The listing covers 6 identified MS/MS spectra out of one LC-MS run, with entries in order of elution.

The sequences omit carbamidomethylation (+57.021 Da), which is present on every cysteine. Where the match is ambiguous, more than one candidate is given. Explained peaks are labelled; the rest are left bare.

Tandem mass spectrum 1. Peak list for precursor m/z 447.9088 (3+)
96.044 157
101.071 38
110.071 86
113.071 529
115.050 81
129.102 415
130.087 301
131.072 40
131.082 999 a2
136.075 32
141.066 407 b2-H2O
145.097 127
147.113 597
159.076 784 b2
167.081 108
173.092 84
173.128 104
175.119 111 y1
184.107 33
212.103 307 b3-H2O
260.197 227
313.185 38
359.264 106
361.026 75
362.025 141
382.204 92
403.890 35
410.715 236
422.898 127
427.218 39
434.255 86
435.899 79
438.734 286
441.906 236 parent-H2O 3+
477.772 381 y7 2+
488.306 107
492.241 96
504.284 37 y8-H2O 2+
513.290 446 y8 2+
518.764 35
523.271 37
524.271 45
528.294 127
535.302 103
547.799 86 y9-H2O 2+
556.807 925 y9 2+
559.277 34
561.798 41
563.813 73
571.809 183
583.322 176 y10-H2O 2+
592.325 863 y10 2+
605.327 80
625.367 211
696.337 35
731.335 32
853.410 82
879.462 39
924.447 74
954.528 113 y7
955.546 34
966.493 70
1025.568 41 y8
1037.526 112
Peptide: ASASAWPSRRPR
Confidence: highly likely
Backbone bonds with an ion: 5 of 11
From protein: Uncharacterized protein (1700038P13Rik, Q8C685)

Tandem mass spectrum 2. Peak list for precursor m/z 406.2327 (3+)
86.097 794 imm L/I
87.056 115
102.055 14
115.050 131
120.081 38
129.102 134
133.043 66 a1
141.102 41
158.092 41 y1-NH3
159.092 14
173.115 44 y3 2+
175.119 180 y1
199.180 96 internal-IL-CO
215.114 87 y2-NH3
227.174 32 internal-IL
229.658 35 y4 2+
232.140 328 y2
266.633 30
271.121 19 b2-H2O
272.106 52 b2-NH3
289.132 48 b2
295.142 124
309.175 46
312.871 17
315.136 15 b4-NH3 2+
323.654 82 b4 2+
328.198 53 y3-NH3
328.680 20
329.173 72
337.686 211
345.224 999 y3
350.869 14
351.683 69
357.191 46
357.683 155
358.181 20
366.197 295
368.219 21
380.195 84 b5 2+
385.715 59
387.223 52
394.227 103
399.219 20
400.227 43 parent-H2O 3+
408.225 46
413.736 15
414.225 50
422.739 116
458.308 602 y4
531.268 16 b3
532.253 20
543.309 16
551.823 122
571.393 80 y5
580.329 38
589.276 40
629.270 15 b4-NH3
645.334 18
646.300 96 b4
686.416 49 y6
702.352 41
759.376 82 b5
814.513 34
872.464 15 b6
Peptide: CKK(+114.04)DILIGR
Confidence: almost certain
Backbone bonds with an ion: 7 of 8
From protein: C3H1-type domain-containing protein (Zc3h7a, Q3UBH9)

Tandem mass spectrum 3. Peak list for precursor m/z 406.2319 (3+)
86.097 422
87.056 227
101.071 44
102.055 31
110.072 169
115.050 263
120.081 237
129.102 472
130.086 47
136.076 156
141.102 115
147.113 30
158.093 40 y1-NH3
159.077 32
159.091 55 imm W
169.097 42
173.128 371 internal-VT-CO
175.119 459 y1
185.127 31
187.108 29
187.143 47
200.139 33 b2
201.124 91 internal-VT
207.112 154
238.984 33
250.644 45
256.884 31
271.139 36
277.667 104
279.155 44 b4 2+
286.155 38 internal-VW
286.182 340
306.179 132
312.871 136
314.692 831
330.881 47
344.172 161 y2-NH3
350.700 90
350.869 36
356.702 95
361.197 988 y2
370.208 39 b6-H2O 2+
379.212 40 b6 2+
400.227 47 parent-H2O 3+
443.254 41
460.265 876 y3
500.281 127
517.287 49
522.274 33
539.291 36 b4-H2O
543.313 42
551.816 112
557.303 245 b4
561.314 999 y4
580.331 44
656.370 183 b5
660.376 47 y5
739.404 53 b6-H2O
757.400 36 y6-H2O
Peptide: KAK(+114.04)DVTVWR
Confidence: almost certain
Backbone bonds with an ion: 6 of 8
From protein: StAR-related lipid transfer protein 4 (Stard4, Q80SX0)

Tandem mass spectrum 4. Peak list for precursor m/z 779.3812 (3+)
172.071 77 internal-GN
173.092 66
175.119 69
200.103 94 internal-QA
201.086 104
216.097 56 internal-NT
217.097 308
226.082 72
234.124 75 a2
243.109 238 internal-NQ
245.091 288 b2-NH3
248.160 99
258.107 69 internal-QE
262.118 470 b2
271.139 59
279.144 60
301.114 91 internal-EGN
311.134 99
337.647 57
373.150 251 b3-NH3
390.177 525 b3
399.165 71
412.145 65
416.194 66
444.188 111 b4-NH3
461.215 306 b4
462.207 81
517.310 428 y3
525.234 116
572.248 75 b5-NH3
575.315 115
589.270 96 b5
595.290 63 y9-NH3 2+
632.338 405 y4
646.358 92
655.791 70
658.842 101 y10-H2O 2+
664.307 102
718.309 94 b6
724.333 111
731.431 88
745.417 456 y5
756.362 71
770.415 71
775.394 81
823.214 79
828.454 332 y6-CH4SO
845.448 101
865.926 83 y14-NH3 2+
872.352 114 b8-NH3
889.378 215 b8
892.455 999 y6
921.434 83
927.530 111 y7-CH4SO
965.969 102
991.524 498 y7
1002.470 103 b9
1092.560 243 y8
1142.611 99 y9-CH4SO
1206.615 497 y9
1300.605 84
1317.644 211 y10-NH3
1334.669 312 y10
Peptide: FNQAQEGNIQNTVM(+15.99)LDK(+114.04)QK
Confidence: almost certain
Backbone bonds with an ion: 14 of 18
From protein: Signal transducer and activator of transcription 1 (Stat1, P42225)

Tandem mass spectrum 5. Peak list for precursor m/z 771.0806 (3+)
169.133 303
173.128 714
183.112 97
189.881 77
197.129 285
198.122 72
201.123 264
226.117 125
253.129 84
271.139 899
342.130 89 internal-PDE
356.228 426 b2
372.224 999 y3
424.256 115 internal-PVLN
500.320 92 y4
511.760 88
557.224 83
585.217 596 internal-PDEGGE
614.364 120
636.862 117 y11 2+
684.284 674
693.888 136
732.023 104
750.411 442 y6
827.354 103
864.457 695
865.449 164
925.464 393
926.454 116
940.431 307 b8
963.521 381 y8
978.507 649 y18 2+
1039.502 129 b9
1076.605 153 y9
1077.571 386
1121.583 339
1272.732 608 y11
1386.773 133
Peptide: LK(+114.04)PDEGGEVPVLNVSYKPQK
Confidence: highly likely
Backbone bonds with an ion: 8 of 19
From protein: ATP-binding cassette sub-family E member 1 (Abce1, P61222)

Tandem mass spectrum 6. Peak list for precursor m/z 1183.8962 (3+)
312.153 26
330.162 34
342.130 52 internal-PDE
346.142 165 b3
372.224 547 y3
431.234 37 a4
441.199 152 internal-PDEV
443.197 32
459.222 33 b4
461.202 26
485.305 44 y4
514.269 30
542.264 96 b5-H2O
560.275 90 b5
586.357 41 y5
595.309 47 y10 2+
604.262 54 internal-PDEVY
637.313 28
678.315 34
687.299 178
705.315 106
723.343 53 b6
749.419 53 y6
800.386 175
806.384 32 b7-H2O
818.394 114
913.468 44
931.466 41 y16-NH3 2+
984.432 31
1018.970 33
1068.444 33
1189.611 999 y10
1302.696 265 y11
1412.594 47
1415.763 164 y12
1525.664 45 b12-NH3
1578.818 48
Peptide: VMDLTYTNCK(+114.04)TTEDGQYIIPDEVYTIPQK
Confidence: highly likely
Backbone bonds with an ion: 11 of 28
From protein: Macrophage-expressed gene 1 protein (Mpeg1, A1L314)

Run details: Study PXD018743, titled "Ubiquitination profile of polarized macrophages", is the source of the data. Sample species: Mus musculus. Experimental condition: material: macrophages; treatment: vehicle (PBS); extract: K-ε-GG ubiquitin remnant peptide enrichment. Proteins were digested with trypsin. Acquisition: HCD on Q Exactive.